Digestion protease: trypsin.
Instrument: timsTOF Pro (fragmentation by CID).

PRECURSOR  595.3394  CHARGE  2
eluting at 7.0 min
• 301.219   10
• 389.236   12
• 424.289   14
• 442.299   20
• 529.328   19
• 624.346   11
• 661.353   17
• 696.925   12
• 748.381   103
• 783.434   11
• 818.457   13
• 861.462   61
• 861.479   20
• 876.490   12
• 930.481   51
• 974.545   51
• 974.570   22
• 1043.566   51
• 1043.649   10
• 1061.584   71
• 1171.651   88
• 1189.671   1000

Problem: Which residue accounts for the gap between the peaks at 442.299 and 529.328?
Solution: With a residue mass of 87.032, serine (S) matches the gap of 87.029.

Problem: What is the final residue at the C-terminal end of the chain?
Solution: Lysine, i.e. K.

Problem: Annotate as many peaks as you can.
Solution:
389.236 y3 +ELK
661.353 y6 +GNT
748.381 y7 +S
861.462 y8 +L
974.545 y9 +L
1061.584 y10 +S
442.299 b4
529.328 b5 +S
930.481 b9
1043.566 b10 +L
424.289 b4-H2O
783.434 b8-H2O
301.219 a3
1189.671 precursor

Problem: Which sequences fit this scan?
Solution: KSLLSGNTELK
Confidence in the match: 99%
Other contenders: none in contention

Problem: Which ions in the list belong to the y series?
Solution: y3, y6, y7, y8, y9 and y10.

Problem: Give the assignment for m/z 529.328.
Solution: The peak at m/z 529.328 is the ion b5, which here means the first 5 residues (KSLLS), charge 1+.

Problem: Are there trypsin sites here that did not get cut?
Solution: 1 altogether: after K1.

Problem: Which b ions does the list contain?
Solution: b4, b5, b9 and b10.